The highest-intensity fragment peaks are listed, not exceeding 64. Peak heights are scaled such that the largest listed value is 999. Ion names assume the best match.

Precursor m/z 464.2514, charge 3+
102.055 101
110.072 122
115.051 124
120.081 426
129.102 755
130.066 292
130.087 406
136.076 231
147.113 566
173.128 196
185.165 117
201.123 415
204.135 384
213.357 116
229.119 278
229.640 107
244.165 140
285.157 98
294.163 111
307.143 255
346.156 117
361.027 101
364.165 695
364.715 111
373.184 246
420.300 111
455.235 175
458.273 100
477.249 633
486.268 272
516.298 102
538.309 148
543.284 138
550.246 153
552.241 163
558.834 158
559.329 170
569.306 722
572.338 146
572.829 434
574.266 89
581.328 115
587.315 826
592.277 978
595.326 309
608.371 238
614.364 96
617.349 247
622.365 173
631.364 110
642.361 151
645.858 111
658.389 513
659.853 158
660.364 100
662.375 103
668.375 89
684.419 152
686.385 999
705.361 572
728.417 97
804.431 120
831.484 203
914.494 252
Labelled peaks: 686.385 [b6], 592.277 [y6], 587.315 [b5], 129.102 [y1-H2O], 569.306 [b5-H2O], 364.165 [y4], 477.249 [y5], 705.361 [y7], 147.113 [y1], 658.389 [a6], 201.123 [int(TV)], 130.087 [y1-NH3], 204.135 [y2], 229.119 [int(DI)], 486.268 [b4], 307.143 [y3], 914.494 [b8], 373.184 [b3], 173.128 [int(TV-CO)], 804.431 [y8], 346.156 [y4-H2O], 294.163 [b5²⁺], 458.273 [a4], 285.157 [b5-H2O²⁺], 668.375 [b6-H2O], 574.266 [y6-H2O]
Candidate: TRDITVLDLGCGK
ID confidence: 99%
Chemical formula: C58H103N17O20S; Calculated monoisotopic mass: 1389.7286 Da; Matched intensity: 63%; Bonds covered: 10 of 12; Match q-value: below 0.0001; Source protein: mRNA cap guanine-N(7) methyltransferase (Rnmt, Q9D0L8); Measured neutral mass: 1389.732 Da

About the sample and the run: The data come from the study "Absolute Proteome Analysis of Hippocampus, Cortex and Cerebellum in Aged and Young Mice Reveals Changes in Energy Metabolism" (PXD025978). Organism(s): Mus musculus. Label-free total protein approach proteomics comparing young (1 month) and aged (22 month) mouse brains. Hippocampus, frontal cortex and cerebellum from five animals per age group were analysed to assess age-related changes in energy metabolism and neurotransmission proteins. Sample conditions: strain: C57BL/10J; extract: SDS lysate, MED FASP LysC and trypsin digest. Proteins were cut into peptides with trypsin. For these measurements the instrument was Q Exactive HF and fragmentation was done by HCD.